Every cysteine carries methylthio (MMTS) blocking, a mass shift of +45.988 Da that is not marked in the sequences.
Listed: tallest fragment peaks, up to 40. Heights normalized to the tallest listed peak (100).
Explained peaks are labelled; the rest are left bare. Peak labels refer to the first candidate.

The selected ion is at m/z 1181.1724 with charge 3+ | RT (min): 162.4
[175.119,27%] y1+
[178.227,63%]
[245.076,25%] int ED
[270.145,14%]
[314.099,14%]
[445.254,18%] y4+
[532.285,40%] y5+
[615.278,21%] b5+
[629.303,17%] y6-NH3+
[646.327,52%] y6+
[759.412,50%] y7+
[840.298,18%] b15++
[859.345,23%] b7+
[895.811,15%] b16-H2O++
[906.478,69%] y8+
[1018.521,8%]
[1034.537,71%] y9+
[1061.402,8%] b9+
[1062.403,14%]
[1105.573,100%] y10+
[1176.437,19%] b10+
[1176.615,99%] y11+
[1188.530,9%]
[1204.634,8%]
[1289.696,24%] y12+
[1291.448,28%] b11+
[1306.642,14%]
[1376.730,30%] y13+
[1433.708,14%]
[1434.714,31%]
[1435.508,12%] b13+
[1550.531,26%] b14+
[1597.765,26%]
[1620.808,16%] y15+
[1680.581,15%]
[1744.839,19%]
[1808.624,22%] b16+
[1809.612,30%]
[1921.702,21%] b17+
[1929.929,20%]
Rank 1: VREDDEDSDDDGSDEEIDESLAAQFLNSGNVR
Confidence in the match: 0.99
Close rivals: none found
Formula: C141H217N41O66
Explained intensity: 74%
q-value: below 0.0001
Protein: E3 ubiquitin-protein ligase TRIP12 (Trip12, G5E870)
Protein's organism: Mus musculus
Observed mass: 3540.495 Da
Stretches of unproven order: V1-D5, E6-D7, S8-D9, G12-S13, D18-E19, G29-V31

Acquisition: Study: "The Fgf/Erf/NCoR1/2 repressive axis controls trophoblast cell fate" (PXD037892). This one is from Mus musculus. Sample conditions: strain: TSGFP trophoblast stem cell line; material: trophoblast stem cells; genotype: Tbl1x-3xFlag overexpression; treatment: PD0325901; dose: 3 µM; extract: anti-FLAG co-immunoprecipitation of nuclear extract, on-bead digest; method: Orbitrap Fusion Lumos. Digestion was done with trypsin. The fragmentation method was HCD.